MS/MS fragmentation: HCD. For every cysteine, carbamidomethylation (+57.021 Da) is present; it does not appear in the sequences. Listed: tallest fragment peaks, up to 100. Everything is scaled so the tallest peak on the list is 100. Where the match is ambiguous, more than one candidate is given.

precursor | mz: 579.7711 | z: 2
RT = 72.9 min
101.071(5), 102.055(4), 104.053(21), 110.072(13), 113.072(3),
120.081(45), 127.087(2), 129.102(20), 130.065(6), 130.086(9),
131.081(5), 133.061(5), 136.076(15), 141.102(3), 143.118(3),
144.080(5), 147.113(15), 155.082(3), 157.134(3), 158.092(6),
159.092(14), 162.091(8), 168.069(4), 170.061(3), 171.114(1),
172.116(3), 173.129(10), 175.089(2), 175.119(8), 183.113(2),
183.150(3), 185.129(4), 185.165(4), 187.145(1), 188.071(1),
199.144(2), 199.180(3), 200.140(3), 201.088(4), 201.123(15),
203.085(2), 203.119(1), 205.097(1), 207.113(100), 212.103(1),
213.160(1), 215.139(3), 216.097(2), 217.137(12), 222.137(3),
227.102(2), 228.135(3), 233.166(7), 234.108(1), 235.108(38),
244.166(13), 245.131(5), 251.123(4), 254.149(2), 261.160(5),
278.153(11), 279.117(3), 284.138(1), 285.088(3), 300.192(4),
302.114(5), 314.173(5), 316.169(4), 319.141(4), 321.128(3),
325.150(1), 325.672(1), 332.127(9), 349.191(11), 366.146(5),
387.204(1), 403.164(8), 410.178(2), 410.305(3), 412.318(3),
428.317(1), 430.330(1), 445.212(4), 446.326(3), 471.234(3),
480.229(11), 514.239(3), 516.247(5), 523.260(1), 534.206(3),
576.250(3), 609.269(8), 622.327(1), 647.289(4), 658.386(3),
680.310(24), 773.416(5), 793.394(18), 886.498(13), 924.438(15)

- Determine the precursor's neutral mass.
  Taking the proton mass 1.00728 off the m/z and then multiplying by 2 gives 1157.528 Da.

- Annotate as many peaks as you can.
  207.113 (a2); 120.081 (immonium F); 235.108 (b2); 680.310 (y6); 104.053 (immonium M); 129.102 (y1-18); 793.394 (y7); 147.113 (y1); 924.438 (y8); 217.137 (internal ML-28); 278.153 (y2); 349.191 (y3); 480.229 (y4); 130.086 (y1-17); 332.127 (internal AEM); 403.164 (internal AEMA); 609.269 (y5); 366.146 (b3); 245.131 (internal ML); 314.173 (internal LAE); 251.123 (internal FM-28); 316.169 (internal MLA); 445.212 (internal MLAE); 102.055 (immonium E); 185.129 (internal LA); 201.088 (internal AE); 279.117 (internal FM); 157.134 (internal LA-28); 203.085 (internal MA); 175.089 (internal MA-28)

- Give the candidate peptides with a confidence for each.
  SFMLAEMAMK - almost certain

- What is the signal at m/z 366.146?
  The ion observed at m/z 366.146 is b3. It represents the first 3 residues (SFM), charge 1+.

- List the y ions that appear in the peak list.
  y1, y2, y3, y4, y5, y6, y7 and y8.

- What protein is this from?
  Medium-chain specific acyl-CoA dehydrogenase, mitochondrial (ACADM, P11310), residues 320 to 329.

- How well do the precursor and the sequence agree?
  Since the calculated m/z is 579.7714, the error works out to -0.6 ppm.